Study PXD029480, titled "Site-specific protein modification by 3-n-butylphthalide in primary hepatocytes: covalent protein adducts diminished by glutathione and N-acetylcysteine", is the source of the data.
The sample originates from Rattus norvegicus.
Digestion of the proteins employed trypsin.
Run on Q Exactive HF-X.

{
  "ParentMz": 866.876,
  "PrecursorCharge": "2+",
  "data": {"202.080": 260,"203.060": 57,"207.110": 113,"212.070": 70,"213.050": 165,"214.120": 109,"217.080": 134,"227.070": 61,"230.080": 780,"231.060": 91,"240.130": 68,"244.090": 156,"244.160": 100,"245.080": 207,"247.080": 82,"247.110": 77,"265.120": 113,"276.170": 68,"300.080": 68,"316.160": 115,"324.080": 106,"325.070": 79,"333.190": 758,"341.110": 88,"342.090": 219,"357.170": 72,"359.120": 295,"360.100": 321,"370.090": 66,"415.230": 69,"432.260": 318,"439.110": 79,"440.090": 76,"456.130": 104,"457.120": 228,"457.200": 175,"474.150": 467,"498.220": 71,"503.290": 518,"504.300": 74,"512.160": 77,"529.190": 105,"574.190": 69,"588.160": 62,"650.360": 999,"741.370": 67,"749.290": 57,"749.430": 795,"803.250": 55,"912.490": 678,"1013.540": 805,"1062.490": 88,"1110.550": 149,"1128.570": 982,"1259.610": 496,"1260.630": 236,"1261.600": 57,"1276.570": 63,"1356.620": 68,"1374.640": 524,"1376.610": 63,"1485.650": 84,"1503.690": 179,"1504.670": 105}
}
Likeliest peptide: NDEDMDTYVFAVGTR
ID confidence: very high
Other candidates: none found
Calculated mass: 1731.7410 Da
Bond coverage: 12 of 14
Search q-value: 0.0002
Taxon: Rattus norvegicus
Peptide ends: one end was not made by the enzyme
Residues whose order the peaks leave open: N1-D2, T14-R15
Peak assignments: a2+ (202.080), b2-H2O+ (212.070), b2-NH3+ (213.050), int DT (217.080), b2+ (230.080), int TY-H2O (247.110), int TY (265.120), y2+ (276.170), y3-NH3+ (316.160), y3+ (333.190), b3-H2O+ (341.110), b3-NH3+ (342.090), b3+ (359.120), y4-NH3+ (415.230), y4+ (432.260), b4-H2O+ (456.130), b4-NH3+ (457.120), b4+ (474.150), y5+ (503.290), b5-NH3+ (588.160), y6+ (650.360), y7+ (749.430), b7-H2O+ (803.250), y8+ (912.490), y9+ (1013.540), y10-H2O+ (1110.550), y10+ (1128.570), y11+ (1259.610), y12-H2O+ (1356.620), y12+ (1374.640), y13-H2O+ (1485.650), y13+ (1503.690)